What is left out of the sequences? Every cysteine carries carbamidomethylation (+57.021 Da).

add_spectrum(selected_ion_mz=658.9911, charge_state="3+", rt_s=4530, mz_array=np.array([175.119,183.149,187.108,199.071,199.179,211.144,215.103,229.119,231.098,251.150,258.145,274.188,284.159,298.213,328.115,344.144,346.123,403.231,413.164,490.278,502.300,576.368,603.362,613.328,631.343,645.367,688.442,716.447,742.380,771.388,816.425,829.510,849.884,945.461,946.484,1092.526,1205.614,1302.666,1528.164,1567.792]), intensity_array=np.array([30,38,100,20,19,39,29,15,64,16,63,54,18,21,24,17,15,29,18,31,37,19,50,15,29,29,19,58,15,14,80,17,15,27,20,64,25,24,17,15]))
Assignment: DVESELPLFEGQEVEVR
Confidence: firm
Monoisotopic mass: 1973.9582 Da
Intensity explained: 58%
Backbone bonds with an ion: 12 of 16
From protein: glycine--tRNA ligase (MMYC01_209174, A0A175VUI8)
Organism: Madurella mycetomatis
Neutral mass: 1973.951 Da
Assigned peaks:
- 175.119: y1 +R
- 274.188: y2 +V
- 403.231: y3 +E
- 502.300: y4 +V
- 631.343: y5 +E
- 816.425: y7 +GQ
- 945.461: y8 +E
- 1092.526: y9 +F
- 1205.614: y10 +L
- 1302.666: y11 +P
- 215.103: b2 +DV
- 344.144: b3 +E
- 613.328: y5-H2O
- 742.380: y6-NH3
- 413.164: b4-H2O
- 187.108: a2
- 183.149: int LP-CO
- 211.144: int LP
- 229.119: int VE
- 328.115: int ESE-H2O
- 346.123: int ESE

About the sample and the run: Material from Madurella mycetomatis was analysed. Conditions of this sample: strain: MM55; material: mycelia; treatment: iron limitation; time: 7 days; medium: iron-deplete yeast nitrogen base with glucose and glutamine, pH 6.5; extract: SDS lysate, FASP tryptic digest. The digest was prepared with trypsin. The mass spectrometer used was Q Exactive, with HCD as the fragmentation method.